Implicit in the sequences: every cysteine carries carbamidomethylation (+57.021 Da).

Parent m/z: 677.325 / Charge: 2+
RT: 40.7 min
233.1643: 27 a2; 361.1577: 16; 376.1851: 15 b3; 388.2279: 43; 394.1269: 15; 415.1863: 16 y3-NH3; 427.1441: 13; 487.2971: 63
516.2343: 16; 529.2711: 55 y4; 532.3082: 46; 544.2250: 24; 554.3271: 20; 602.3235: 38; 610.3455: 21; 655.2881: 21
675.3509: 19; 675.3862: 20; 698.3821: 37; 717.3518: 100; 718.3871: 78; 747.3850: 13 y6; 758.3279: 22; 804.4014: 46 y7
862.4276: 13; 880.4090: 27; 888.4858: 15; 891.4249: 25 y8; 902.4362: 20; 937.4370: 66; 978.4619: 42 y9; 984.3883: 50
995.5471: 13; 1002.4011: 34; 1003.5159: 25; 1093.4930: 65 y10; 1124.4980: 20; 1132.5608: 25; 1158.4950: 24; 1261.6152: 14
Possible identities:
#1 FLDSSGAFPEQR: 99%
Mods: none; Monoisotopic mass: 1352.6361 Da; Residues the ladder does not order: F1-L2, A7-F8, P9-R12

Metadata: The biological material was derived from Arabidopsis thaliana. Digestion protease: trypsin. MS instrument: maXis.